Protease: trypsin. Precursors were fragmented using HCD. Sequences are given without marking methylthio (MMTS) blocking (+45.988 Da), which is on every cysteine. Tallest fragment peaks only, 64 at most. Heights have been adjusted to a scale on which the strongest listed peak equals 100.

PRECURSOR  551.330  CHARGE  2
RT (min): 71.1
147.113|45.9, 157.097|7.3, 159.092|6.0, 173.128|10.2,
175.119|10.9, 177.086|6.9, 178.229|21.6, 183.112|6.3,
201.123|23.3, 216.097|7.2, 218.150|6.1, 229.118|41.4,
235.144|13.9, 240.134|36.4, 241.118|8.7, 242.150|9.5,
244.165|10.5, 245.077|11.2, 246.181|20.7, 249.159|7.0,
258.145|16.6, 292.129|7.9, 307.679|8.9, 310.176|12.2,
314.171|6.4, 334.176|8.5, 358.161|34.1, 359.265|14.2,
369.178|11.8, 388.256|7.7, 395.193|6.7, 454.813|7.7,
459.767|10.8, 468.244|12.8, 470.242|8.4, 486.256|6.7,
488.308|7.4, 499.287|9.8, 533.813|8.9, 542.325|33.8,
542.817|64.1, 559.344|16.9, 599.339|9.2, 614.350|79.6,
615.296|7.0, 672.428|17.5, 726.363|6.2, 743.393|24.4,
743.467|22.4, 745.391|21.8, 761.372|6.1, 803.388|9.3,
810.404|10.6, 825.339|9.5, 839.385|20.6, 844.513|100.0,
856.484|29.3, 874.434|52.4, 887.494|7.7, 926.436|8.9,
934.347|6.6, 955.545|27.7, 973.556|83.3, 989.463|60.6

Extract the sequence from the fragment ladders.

Precursor m/z 551.330 at 2+ works out to 1100.645 Da neutral mass.

In the y series, reading runs from the C-terminus and begins at water plus a proton (19.018):
y1 147.113: +128.095 = K
y2 246.181: +99.068 = V
y3 359.265: +113.084 = L/I
y4 488.308: +129.043 = E
y5 559.344: +71.036 = A
y6 672.428: +113.084 = L/I
y7 743.467: +71.039 = A
y8 844.513: +101.046 = T
y9 973.556: +129.043 = maybe E
Beyond the last y ion, up to the whole peptide (MH+): 128.10 = K

b ladder as read from the N-terminus, with a proton (1.007) as the base:
b2 258.145: +257.138 = a gap (could be E + K, or R + T, in either order)
b 614.350: +356.205 = an unassigned stretch
b 743.393: +129.043 = E
b 856.484: +113.091 = L/I
b 955.545: +99.061 = V
From: last b ion; to: whole peptide (MH+ - H2O); difference: 128.10 = K

Together the steps give K(129.043 Da)TALAELVK, with each open stretch written as its mass. L = Leu or Ile.

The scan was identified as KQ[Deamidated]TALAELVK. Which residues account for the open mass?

Q[Deamidated] weighs 129.043, for the gap of 129.043.
The peptide's calculated mass is 1100.644 Da.

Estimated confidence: 99%
Peak labels:
mz,ion
147.113,y(1)
240.134,b(2)-H2O
241.118,b(2)-NH3
246.181,y(2)
258.145,b(2)
307.679,b(6)²⁺
314.171,int LAE
359.265,y(3)
488.308,y(4)
542.325,parent-H2O²⁺
542.817,parent-NH3²⁺
559.344,y(5)
614.350,b(6)
672.428,y(6)
726.363,b(7)-NH3
743.393,b(7)
743.467,y(7)
844.513,y(8)
856.484,b(8)
955.545,b(9)
973.556,y(9)